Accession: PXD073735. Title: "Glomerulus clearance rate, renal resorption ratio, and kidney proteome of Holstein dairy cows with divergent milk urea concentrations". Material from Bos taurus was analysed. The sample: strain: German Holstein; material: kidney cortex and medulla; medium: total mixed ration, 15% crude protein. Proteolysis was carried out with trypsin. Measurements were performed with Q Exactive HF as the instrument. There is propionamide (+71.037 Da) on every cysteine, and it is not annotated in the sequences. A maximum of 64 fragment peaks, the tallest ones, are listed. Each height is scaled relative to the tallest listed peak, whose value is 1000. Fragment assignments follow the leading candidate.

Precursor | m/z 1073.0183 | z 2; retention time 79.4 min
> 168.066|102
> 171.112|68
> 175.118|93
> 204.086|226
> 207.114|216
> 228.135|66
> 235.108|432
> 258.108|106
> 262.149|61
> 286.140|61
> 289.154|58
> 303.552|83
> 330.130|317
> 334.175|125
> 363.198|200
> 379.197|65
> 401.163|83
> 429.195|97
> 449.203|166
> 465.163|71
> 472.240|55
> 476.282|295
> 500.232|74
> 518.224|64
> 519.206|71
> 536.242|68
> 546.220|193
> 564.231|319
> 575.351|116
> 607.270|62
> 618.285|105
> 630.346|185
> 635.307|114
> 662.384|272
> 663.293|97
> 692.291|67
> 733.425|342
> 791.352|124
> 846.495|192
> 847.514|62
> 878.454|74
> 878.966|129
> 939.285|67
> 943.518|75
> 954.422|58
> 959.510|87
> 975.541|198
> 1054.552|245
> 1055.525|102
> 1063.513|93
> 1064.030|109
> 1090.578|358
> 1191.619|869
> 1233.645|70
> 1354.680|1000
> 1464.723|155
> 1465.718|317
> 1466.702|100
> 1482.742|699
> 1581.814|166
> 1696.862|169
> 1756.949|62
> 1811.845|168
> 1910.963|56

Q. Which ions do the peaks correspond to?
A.
171.112 → internal AV
175.118 → y1
207.114 → a2
228.135 → internal VQ
235.108 → b2
262.149 → y2
286.140 → internal AVD
330.130 → internal VDD
334.175 → b3
363.198 → y3
401.163 → internal AVDD
429.195 → internal VDDV
449.203 → b4
476.282 → y4
546.220 → b5-18
564.231 → b5
575.351 → y5
635.307 → a6
662.384 → y6
663.293 → b6
733.425 → y7
791.352 → b7
846.495 → y8
954.422 → b8
975.541 → y9
1064.030 → prec-18^2
1090.578 → y10
1191.619 → y11
1354.680 → y12
1464.723 → y13-18
1465.718 → y13-17
1482.742 → y13
1581.814 → y14
1696.862 → y15
1811.845 → y16
1910.963 → y17

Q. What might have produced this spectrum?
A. YAVDDVQYTDEIASVLTSR
Estimated confidence: near certain, 99%